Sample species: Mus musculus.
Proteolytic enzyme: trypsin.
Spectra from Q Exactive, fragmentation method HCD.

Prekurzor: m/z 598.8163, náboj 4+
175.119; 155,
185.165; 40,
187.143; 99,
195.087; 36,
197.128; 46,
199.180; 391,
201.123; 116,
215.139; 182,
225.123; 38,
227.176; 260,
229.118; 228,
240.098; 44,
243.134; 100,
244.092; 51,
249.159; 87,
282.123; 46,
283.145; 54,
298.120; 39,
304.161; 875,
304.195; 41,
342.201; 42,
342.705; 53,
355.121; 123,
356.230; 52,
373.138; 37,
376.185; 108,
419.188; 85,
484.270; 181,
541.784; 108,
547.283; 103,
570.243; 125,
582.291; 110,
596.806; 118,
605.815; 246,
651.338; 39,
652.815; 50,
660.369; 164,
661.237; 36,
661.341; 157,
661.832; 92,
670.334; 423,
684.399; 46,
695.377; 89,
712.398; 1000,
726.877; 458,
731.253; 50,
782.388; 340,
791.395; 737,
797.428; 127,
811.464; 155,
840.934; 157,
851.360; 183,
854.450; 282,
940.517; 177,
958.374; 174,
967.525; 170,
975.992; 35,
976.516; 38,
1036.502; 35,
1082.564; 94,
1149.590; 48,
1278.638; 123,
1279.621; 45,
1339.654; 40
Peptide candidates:
1. K(gg)LENIVELEQDLGHLKDER: 99%
Modifications: a diglycine remnant of ubiquitin on K1 | Elemental formula: C102H170N30O36 | Calculated mass: 2391.2394 Da | Error: -1.4 ppm | Bond coverage: 15 of 18 | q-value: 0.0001 | Observed mass: 2391.236 Da
Ions assigned:
175.119; 155 "y1",
185.165; 40 "unassigned",
187.143; 99 "unassigned",
195.087; 36 "internal-GH",
197.128; 46 "unassigned",
199.180; 391 "unassigned",
201.123; 116 "internal-VE-CO",
215.139; 182 "internal-LE-CO",
225.123; 38 "internal-LE-H2O",
227.176; 260 "unassigned",
229.118; 228 "internal-VE",
240.098; 44 "unassigned",
243.134; 100 "internal-LE",
244.092; 51 "internal-EN",
249.159; 87 "unassigned",
282.123; 46 "unassigned",
283.145; 54 "unassigned",
298.120; 39 "unassigned",
304.161; 875 "y2",
304.195; 41 "unassigned",
342.201; 42 "internal-IVE",
342.705; 53 "unassigned",
355.121; 123 "unassigned",
356.230; 52 "b2",
373.138; 37 "internal-EQD",
376.185; 108 "unassigned",
419.188; 85 "y3",
484.270; 181 "y8++",
541.784; 108 "y9++",
547.283; 103 "y4",
570.243; 125 "unassigned",
582.291; 110 "b4-NH3",
596.806; 118 "y10-H2O++",
605.815; 246 "y10++",
651.338; 39 "unassigned",
652.815; 50 "unassigned",
660.369; 164 "y5",
661.237; 36 "unassigned",
661.341; 157 "unassigned",
661.832; 92 "unassigned",
670.334; 423 "y11++",
684.399; 46 "unassigned",
695.377; 89 "b5-NH3",
712.398; 1000 "b5",
726.877; 458 "y12++",
731.253; 50 "unassigned",
782.388; 340 "y13-H2O++",
791.395; 737 "y13++",
797.428; 127 "y6",
811.464; 155 "b6",
840.934; 157 "y14++",
851.360; 183 "unassigned",
854.450; 282 "y7",
940.517; 177 "b7",
958.374; 174 "unassigned",
967.525; 170 "y8",
975.992; 35 "unassigned",
976.516; 38 "unassigned",
1036.502; 35 "unassigned",
1082.564; 94 "y9",
1149.590; 48 "unassigned",
1278.638; 123 "unassigned",
1279.621; 45 "unassigned",
1339.654; 40 "y11"